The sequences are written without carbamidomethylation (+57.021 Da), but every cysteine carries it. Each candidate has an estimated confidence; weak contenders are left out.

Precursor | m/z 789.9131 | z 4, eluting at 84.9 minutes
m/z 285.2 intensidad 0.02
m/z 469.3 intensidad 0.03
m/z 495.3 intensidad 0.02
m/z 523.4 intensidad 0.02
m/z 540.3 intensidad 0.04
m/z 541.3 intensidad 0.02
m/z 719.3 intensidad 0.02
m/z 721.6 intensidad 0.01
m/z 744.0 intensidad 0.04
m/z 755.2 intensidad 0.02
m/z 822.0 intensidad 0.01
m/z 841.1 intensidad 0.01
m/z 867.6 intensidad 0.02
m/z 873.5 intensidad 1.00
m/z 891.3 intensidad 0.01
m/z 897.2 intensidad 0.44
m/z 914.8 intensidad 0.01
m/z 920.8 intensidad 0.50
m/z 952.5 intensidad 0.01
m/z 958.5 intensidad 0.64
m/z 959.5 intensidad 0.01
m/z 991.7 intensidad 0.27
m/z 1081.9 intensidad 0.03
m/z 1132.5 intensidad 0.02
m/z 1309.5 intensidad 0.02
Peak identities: 1081.9 [y19 2+]; 1132.5 [y20 2+]; 755.2 [y20 3+]; 873.5 [y24 3+]; 897.2 [y25 3+]; 920.8 [y26 3+]; 958.5 [y27 3+]; 991.7 [y28 3+]; 285.2 [b3]; 469.3 [b5]; 540.3 [b6]; 523.4 [b6-NH3]; 541.3 [b6 13C]
Possible identities:
  GQVLAAPGSITPHTEFKAEVYVLSKDEGGR - highly likely
Modifications: none | Chemical formula: C140H222N38O45 | Calculated monoisotopic mass: 3155.6251 Da | Share of listed intensity explained: 94% | Cleavages seen: 7 of 29 | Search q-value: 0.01 | From protein: Elongation factor Tu (tuf, A6QEK0) | Taxon: Staphylococcus aureus | Precursor neutral mass: 3155.623 Da

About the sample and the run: Species: Staphylococcus aureus subsp. aureus str. Newman. Sample details: strain: Newman; material: cells; medium: chemically defined medium without methionine; treatment: methionine addition after methionine deprivation; dose: 10 mM methionine; time: 240 min after methionine addition; method: Orbitrap Elite, label-free. Protein cleavage by trypsin. Fragmentation method: CID. Fragment m/z values are accurate only to about 0.5.